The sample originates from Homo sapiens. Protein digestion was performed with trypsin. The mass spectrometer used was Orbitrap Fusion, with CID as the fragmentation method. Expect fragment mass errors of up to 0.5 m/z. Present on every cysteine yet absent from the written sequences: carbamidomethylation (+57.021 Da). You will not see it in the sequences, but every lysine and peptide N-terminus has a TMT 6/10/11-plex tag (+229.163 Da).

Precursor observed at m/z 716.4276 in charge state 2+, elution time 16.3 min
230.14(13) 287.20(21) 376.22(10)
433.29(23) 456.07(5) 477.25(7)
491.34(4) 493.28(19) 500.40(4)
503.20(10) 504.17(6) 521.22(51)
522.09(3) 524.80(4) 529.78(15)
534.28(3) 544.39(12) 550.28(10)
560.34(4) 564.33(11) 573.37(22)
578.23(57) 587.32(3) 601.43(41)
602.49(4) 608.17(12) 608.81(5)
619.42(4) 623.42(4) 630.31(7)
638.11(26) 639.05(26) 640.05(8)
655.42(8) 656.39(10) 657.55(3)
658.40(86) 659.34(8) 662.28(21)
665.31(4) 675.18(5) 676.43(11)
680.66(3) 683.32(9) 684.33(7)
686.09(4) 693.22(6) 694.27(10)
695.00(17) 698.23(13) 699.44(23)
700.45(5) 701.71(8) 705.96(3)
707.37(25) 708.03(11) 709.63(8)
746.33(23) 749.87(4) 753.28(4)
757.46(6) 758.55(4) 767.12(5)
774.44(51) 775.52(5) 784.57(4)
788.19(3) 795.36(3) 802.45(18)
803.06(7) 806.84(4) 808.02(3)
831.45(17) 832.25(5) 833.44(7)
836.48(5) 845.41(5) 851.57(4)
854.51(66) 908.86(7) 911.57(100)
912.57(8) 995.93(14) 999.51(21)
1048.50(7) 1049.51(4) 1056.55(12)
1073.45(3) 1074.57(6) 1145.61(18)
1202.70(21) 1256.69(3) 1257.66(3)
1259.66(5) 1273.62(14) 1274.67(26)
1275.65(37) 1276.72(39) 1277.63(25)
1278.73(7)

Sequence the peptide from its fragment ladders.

The precursor at m/z 716.4276, charge 2+, has a neutral mass of 1430.841 Da.

y series, C-terminal residue first, counted from water plus a proton (19.018):
y1 376.22: +357.20 = K(+229.16)
y2 433.29: +57.07 = G
y4 601.43: +168.14 = maybe A + P; order not shown
y5 658.40: +56.97 = G
y6 757.46: +99.06 = V
y7 854.51: +97.05 = P
y8 911.57: +57.06 = G
y9 1048.50: +136.93 = H
y10 1145.61: +97.11 = P
Remaining mass between the last y ion and MH+: 286.24 = G with the terminal +229.16

The b series is read from the N-terminus and starts from a proton (1.007):
b1 287.20: +286.19 = G with the terminal +229.16
b3 521.22: +234.02 = maybe A + Y, or F + S, or H + P, or M(+15.99) + S; order not shown
b4 578.23: +57.01 = G
b6 774.44: +196.21 = maybe P + V; order not shown
b7 831.45: +57.01 = G
b9 999.51: +168.06 = maybe A + P; order not shown
b10 1056.55: +57.04 = G
Remainder from the last b ion to MH+ minus water: 357.29 = K(+229.16)

Result: GPHGPVG{168.06}GK, incomplete where a mass is shown.

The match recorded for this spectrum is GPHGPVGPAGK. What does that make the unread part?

168.06 = PA (calculated 168.090)
Its calculated mass is 1430.840 Da, and the precursor gives 1430.841.

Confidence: 0.99
Fragment assignments: b1 (287.20); y1 (376.22); y2 (433.29); a3 (493.28); b3-H2O (503.20); b3 (521.22); b3 isotope (522.09); y9²⁺ (524.80); a4 (550.28); b4-H2O (560.34); y10²⁺ (573.37); b4 (578.23); y4 (601.43); y4 isotope (602.49); y5 (658.40); y5 isotope (659.34); p-H2O²⁺ (707.37); y6 (757.46); b6 (774.44); b6 isotope (775.52); b7 (831.45); y7-H2O (836.48); y7 (854.51); y8 (911.57); y8 isotope (912.57); b9 (999.51); y9 (1048.50); y9 isotope (1049.51); b10 (1056.55); y10 (1145.61)